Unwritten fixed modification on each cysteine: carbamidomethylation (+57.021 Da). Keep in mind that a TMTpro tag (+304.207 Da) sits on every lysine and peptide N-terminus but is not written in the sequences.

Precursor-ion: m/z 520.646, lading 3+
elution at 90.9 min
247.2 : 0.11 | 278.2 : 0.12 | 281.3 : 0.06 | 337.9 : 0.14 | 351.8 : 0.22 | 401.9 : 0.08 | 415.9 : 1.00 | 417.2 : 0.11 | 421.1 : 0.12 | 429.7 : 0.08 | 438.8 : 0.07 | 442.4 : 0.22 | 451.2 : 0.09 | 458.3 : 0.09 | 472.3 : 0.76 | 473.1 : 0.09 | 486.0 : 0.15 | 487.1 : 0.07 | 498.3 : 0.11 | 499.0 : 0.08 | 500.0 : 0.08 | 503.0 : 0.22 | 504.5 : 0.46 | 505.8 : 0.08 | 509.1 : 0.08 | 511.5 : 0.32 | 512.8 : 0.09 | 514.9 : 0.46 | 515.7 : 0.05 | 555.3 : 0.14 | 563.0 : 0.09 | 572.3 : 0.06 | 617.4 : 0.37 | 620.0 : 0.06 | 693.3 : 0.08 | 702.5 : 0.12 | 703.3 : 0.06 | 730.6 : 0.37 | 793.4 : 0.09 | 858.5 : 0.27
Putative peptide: HLFQLLSIER
Confidence in the match: almost certain
Competing matches: none
Molecular formula: C66[13C]7H119N17[15N]2O18; Calculated mass: 1558.9156 Da; Bond coverage: 8 of 9; Source protein: Golgi-specific brefeldin A-resistance guanine nucleotide exchange factor 1 (GBF1, Q92538); Protein positions: 461-470; Organism: Homo sapiens; Precursor neutral mass: 1558.916 Da
Peak assignments: y3 417.2 | y4 504.5 | y5 617.4 | y6 730.6 | y7 858.5 | y7^2 429.7 | b1 442.4 | b2 555.3 | b2^2 278.2 | b3 702.5 | b3^2 351.8 | b4^2 415.9 | b5^2 472.3 | b7^2 572.3 | b9^2 693.3 | b8-H2O^2 620.0 | prec-H2O^3 514.9 | b3+i 703.3

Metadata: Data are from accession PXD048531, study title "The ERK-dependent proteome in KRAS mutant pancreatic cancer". Organism of origin: Homo sapiens. Recorded for this sample: material: cultured cells; health: pancreatic ductal adenocarcinoma (KRAS mutant); extract: total peptides (global proteome); multiplexed conditions: SCH772984 1 uM vs vehicle (DMSO), 1 h and 24 h; fraction: 8. Peptides were produced with trypsin as the protease. Spectra from Orbitrap Fusion Lumos, fragmentation method CID. Fragments were measured at unit resolution, so match them within 0.5 m/z.